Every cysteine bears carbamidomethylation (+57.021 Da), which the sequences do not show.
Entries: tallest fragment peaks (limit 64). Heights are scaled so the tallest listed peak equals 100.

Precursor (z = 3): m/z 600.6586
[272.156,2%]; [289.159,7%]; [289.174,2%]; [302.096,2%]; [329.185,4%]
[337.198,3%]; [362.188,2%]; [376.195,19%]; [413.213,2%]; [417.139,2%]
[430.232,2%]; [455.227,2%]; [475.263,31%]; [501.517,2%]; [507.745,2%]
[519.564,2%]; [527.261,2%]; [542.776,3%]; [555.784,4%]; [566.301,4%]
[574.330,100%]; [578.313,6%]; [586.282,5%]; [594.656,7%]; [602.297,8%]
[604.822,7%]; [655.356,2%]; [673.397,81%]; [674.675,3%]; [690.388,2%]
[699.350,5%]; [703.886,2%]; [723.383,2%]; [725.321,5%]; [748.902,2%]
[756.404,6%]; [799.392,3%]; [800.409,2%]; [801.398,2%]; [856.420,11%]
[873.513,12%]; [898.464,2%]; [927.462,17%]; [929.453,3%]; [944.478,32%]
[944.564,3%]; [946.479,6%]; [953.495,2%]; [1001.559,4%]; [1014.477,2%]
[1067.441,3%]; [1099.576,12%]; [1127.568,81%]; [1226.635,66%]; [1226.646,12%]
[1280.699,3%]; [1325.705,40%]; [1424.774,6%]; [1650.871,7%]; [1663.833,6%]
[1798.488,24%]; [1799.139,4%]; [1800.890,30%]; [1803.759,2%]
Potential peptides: {"SDRPELTGAK[Lactyl]VVVSGGR": "90%"}
Modified residues: lactylation on K10
Elemental formula: C75H130N24O27
Calculated mass: 1798.9537 Da
Explained intensity: 70%
Protein: Electron transfer flavoprotein subunit alpha, mitochondrial (Etfa, Q99LC5)
Residues: 207-223
Measured neutral mass: 1798.954 Da
Residues the ladder does not order: S1-T7, G15-R17
Assigned peaks:
574.33 y6
673.40 y7
1127.57 b10
1226.64 b11
1325.71 b12
475.26 y5
376.20 y4
927.46 b9
1099.58 a10
873.51 y8
856.42 b8
289.16 y3
594.66 parent-18^3
604.82 b11-18^2
1424.77 b13
756.40 b14^2
1001.56 y10
799.39 b7
944.56 y9
337.20 y7^2
430.23 int(TGAK[Lactyl])
455.23 b9-18^2
703.89 b13-18^2

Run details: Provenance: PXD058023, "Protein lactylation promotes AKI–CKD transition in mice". Sample from Mus musculus. Conditions of this sample: material: kidney. The proteins underwent trypsin digestion. Recorded on timsTOF Pro. Fragment m/z values are singly charged equivalents where a charge could be assigned, and as recorded otherwise.